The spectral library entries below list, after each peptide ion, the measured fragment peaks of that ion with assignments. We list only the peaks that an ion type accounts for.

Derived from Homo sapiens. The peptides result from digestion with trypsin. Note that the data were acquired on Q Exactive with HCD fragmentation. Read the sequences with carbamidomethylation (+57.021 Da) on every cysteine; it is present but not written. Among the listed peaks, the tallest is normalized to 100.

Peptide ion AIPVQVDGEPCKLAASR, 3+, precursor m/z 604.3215
> [157.133,44%] = a2
> [175.119,13%] = y1
> [185.128,13%] = b2
> [325.187,20%] = internal-PVQ
> [404.225,8%] = y4
> [451.747,18%] = y8^2+
> [517.309,8%] = y5
> [542.948,100%] = y15^3+
> [544.780,12%] = y10^2+
> [602.290,14%] = y11^2+
> [651.827,24%] = y12^2+
> [706.851,10%] = y13-18^2+
> [707.343,27%] = y13-17^2+
> [715.854,52%] = y13^2+
> [765.390,16%] = y14^2+
> [805.409,6%] = y15-17^2+
> [813.915,52%] = y15^2+
> [902.486,22%] = y8
> [1088.548,7%] = y10
> [1203.575,9%] = y11
P(correct): 0.99

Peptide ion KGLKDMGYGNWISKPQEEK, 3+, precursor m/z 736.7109
> [159.091,27%] = W immonium
> [216.134,8%] = internal-SK
> [226.118,4%] = internal-PQ
> [258.144,12%] = y2-18
> [276.155,19%] = y2
> [299.207,7%] = b3
> [355.160,5%] = internal-PQE
> [405.197,5%] = y3
> [423.222,7%] = y7^2+
> [427.302,10%] = b4
> [479.764,10%] = y8^2+
> [484.201,5%] = internal-PQEE
> [532.763,11%] = b10^2+
> [542.330,5%] = b5
> [572.803,12%] = y9^2+
> [617.289,15%] = b11-17^2+
> [625.802,23%] = b11^2+
> [629.826,5%] = y10^2+
> [630.309,68%] = y5
> [658.335,5%] = y11^2+
> [673.363,5%] = b6
> [673.830,7%] = b12-17^2+
> [682.343,11%] = b12^2+
> [694.011,7%] = y18^3+
> [694.343,11%] = y18^3+ iso1
> [730.704,11%] = prec-18^3+
> [731.035,40%] = prec-17^3+
> [758.401,16%] = y6
> [768.384,5%] = y13^2+
> [789.907,6%] = b14^2+
> [827.428,6%] = y7-18
> [833.896,6%] = y14^2+
> [845.434,100%] = y7
> [891.412,11%] = y15^2+
> [893.455,9%] = b8
> [950.475,8%] = b9
> [955.461,8%] = y16^2+
> [958.519,45%] = y8
> [966.985,15%] = b17^2+
> [1031.506,10%] = b18^2+
> [1040.517,15%] = y18^2+
> [1064.520,28%] = b10
> [1144.598,10%] = y9
> [1250.600,17%] = b11
> [1363.684,10%] = b12
> [1450.703,5%] = b13
P(correct): 0.99

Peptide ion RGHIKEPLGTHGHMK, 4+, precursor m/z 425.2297
> [129.102,100%] = y1-18
> [130.086,21%] = y1-17
> [147.113,33%] = y1
> [278.153,9%] = y2
> [296.688,11%] = b5^2+
> [305.149,8%] = y5^2+
> [323.191,6%] = a3
> [351.188,31%] = b3
> [352.198,10%] = b6-18^2+
> [361.209,17%] = b6^2+
> [420.728,13%] = prec-18^4+
> [420.975,14%] = prec-17^4+
> [436.276,12%] = a4
> [464.273,16%] = b4
> [472.230,8%] = y4
> [474.257,7%] = b13^3+
> [489.251,16%] = y9^2+
> [544.769,11%] = y10-18^2+
> [545.261,7%] = y10-17^2+
> [609.294,7%] = y5
> [721.406,7%] = b6
> [767.363,9%] = y7
P(correct): 0.99